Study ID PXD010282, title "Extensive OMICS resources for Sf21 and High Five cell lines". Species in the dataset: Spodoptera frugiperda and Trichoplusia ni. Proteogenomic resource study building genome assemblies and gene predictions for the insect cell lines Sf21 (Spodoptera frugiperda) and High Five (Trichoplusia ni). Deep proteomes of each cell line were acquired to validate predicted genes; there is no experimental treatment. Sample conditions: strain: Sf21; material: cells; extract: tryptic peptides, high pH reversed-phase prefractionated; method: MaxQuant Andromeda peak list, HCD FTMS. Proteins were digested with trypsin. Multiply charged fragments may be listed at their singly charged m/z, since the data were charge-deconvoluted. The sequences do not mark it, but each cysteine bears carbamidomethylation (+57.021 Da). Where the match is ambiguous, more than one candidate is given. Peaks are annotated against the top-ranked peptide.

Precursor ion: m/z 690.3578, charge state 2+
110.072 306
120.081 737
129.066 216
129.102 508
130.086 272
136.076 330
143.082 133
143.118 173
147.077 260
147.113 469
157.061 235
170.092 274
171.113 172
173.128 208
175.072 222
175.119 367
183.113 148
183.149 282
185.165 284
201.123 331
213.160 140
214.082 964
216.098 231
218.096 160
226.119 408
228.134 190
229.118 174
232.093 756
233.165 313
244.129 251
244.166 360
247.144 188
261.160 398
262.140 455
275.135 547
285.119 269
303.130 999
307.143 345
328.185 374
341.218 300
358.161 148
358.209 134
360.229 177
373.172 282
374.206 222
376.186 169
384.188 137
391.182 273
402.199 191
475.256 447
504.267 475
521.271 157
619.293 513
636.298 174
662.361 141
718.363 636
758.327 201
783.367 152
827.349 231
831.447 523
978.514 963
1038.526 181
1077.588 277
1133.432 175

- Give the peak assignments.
  303.130 b4, 214.082 b3-H2O, 978.514 y8, 232.093 b3, 120.081 F immonium, 718.363 y6, 275.135 a4, 831.447 y7, 619.293 y5, 129.102 y1-H2O, 504.267 y4, 147.113 y1, 262.140 y2, 475.256 int(FIVD), 261.160 int(FI), 328.185 int(IVD), 201.123 int(DI-CO), 233.165 int(FI-CO), 185.165 int(IV-CO), 373.172 y3-H2O, 1077.588 y9, 391.182 y3, 130.086 y1-NH3, 285.119 b4-H2O, 147.077 a2, 244.129 y2-H2O, 157.061 b2-H2O, 216.098 int(SGA), 175.072 b2, 374.206 a5, 129.066 int(GA), 402.199 b5, 228.134 int(GAV), 247.144 int(VF), 360.229 int(VFI), 229.118 int(DI), 143.118 int(AV-CO), 171.113 int(AV), 358.161 int(DIE), 213.160 int(IV), 384.188 b5-H2O

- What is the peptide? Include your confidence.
  SSGAVFIVDIEDK
Match confidence: very high, 99%
Close rivals: none in contention